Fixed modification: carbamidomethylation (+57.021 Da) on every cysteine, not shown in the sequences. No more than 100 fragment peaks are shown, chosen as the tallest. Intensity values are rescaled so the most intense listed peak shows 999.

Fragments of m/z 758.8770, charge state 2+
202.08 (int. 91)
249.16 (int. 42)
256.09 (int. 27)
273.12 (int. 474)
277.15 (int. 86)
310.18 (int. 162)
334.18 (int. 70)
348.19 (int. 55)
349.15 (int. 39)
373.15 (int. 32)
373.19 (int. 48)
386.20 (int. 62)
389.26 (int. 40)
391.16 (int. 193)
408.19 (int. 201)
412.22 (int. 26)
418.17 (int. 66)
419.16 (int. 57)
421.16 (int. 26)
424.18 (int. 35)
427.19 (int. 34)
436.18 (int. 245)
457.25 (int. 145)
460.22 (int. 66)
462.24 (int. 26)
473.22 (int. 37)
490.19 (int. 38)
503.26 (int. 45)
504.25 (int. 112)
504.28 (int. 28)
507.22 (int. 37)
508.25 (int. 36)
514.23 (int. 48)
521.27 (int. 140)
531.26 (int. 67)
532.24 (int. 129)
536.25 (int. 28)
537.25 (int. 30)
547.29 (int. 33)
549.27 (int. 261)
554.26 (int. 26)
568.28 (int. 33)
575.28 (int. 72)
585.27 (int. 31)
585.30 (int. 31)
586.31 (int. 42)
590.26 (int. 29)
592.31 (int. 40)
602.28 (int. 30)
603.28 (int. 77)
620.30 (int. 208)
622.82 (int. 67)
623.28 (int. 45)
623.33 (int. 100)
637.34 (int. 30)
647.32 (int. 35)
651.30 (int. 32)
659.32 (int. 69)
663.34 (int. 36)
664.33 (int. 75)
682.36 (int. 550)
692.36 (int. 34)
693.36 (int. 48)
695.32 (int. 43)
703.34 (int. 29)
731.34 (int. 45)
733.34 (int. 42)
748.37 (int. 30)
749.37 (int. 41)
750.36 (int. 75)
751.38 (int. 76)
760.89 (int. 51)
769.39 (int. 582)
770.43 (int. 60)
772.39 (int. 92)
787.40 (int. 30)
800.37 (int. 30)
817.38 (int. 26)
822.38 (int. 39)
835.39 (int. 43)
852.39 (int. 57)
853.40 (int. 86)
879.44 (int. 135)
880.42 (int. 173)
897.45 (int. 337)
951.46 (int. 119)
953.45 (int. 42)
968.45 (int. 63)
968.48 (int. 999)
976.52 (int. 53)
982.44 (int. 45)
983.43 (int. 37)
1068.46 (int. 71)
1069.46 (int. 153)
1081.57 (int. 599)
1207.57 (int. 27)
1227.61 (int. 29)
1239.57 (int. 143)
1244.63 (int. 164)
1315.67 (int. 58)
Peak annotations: 310.18 y2 +YK, 457.25 y3 +F, 585.30 y4 +Q, 682.36 y5 +P, 769.39 y6 +S, 897.45 y7 +Q, 968.48 y8 +A, 1081.57 y9 +L, 1244.63 y10 +Y, 622.82 y10²⁺, 1315.67 y11 +A, 202.08 b2 +SN, 273.12 b3 +A, 436.18 b4 +Y, 549.27 b5 +L, 620.30 b6 +A, 748.37 b7 +Q, 835.39 b8 +S, 1207.57 b11 +PQF, 568.28 y4-NH3, 751.38 y6-H2O, 879.44 y7-H2O, 880.42 y7-NH3, 951.46 y8-NH3, 1227.61 y10-NH3, 256.09 b3-NH3, 418.17 b4-H2O, 419.16 b4-NH3, 531.26 b5-H2O, 532.24 b5-NH3, 603.28 b6-NH3, 731.34 b7-NH3, 817.38 b8-H2O, 408.19 a4, 521.27 a5, 592.31 a6, 750.36 p-NH3²⁺, 348.19 internal AYL, 349.15 internal NAY, 373.19 internal PQF, 460.22 internal SPQF, 462.24 internal NAYL, 536.25 internal PQFY
Candidate: SNAYLAQSPQFYK, confident
Elemental formula: C70H101N17O21
Calculated monoisotopic mass: 1515.7358 Da
Share of listed intensity explained: 69%
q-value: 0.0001
Measured neutral mass: 1515.739 Da
Stretches of unproven order: S1-N2, Y12-K13
Likely co-fragmented peptide: YIGLSECSSETLR/2 at m/z 757.86, with 277.15 b2, 334.18 b3, 663.34 b6, 692.36 y6, 852.39 y7, 1068.46 y9

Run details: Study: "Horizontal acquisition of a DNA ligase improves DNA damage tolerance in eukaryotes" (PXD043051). Source species: Adineta vaga. Conditions of this sample: material: whole animal soluble protein extract. The digest was prepared with trypsin. Measurements were performed with timsTOF Pro as the instrument.